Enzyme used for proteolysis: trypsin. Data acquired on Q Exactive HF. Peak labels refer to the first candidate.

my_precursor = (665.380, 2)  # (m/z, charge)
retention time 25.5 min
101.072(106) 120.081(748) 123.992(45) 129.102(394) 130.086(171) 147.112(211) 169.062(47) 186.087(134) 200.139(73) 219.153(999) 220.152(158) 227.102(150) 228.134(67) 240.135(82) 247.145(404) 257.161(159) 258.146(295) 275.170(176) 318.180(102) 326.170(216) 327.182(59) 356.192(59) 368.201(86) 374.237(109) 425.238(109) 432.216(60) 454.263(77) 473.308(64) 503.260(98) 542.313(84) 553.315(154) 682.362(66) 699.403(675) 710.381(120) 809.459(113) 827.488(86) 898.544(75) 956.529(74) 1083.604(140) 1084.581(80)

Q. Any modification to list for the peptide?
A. No, none.

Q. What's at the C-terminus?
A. It is lysine (K).

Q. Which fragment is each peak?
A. 147.11 y1 +K, 275.17 y2 +Q, 374.24 y3 +V, 473.31 y4 +V, 699.40 y6 +PE, 827.49 y7 +K, 898.54 y8 +A, 1083.60 y10 +AN, 542.31 y10++, 247.15 b2 +FV, 318.18 b3 +A, 432.22 b4 +N, 503.26 b5 +A, 956.53 b9, 129.10 y1-H2O, 130.09 y1-NH3, 257.16 y2-H2O, 258.15 y2-NH3, 356.19 b7-NH3++, 219.15 a2, 186.09 internal AN, 200.14 internal AK, 227.10 internal PE, 228.13 internal VQ, 326.17 internal PEV, 425.24 internal PEVV, 454.26 internal KPEV, 101.07 immonium Q, 120.08 immonium F

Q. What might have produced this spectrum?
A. FVANAKPEVVQK, 0.99

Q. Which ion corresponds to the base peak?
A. Assignment for m/z 219.153: a2, i.e. the first 2 residues (FV), charge 1+, minus CO.

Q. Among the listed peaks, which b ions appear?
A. b2, b3, b4, b5 and b9.

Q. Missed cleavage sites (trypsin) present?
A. Missed sites: 0.